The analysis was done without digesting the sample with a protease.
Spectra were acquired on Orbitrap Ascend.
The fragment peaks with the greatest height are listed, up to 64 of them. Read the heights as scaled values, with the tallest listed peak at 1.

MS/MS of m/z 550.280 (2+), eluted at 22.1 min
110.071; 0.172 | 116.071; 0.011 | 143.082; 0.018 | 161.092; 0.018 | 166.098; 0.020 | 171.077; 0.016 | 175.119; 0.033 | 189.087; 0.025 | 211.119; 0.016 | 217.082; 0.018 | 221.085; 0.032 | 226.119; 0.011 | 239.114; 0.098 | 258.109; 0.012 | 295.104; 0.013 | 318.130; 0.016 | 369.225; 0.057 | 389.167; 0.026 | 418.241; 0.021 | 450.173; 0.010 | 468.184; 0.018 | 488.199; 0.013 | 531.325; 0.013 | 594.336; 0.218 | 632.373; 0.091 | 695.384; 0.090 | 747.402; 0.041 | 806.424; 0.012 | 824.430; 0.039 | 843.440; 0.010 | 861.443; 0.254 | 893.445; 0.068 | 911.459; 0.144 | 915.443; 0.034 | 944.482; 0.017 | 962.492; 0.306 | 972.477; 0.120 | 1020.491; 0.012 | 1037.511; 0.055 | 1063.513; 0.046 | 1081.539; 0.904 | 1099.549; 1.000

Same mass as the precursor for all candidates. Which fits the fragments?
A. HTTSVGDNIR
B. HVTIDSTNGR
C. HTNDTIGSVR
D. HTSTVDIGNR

Candidate C. The matched b and y ions number 4 for A, 2 for B, 9 for C and 4 for D.

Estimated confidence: 0.99
Peak labels: 175.119 -> y1, 418.241 -> y4, 531.325 -> y5, 632.373 -> y6, 747.402 -> y7, 861.443 -> y8, 962.492 -> y9, 239.114 -> b2, 468.184 -> b4, 843.440 -> y8-H2O, 944.482 -> y9-H2O, 450.173 -> b4-H2O, 211.119 -> a2, 1099.549 -> parent, 110.071 -> immonium H
Apparently also in the isolation window: STSETPQPPR [z=2] - 189.087 -> b2, 369.225 -> y3, 594.336 -> y5, 695.384 -> y6, 824.430 -> y7, 911.459 -> y8